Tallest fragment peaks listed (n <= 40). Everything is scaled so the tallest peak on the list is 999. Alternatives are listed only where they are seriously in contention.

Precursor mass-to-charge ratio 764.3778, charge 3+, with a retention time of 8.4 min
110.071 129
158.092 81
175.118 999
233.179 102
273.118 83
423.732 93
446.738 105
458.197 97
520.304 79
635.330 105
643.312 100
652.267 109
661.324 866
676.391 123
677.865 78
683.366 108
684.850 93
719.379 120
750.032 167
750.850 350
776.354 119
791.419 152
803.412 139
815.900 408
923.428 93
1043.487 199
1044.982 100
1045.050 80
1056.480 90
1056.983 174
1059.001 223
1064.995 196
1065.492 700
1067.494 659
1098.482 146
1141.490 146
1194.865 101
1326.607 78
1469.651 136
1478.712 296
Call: (tmtpro)-GTGGVDTAAVGGVFDVSNADR with a sodium ion in place of a proton (+21.982 Da) (unlocalised) - 40%
Observed mass: 2290.112 Da
Fragment matches: 175.118 is y1, 661.324 is y6, 776.354 is y7, 923.428 is y8, 1478.712 is y15, 520.304 is b3, 676.391 is b5, 158.092 is y1-NH3, 273.118 is y2-NH3, 458.197 is y4-NH3, 643.312 is y6-H2O

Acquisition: Sample species: Homo sapiens. Experimental condition: run type: fraction series; material: spinal cord tissue; extract: high-pH reversed-phase peptide fraction; fraction: 62. enzyme=trypsin. Recorded with HCD fragmentation (instrument: Orbitrap Astral).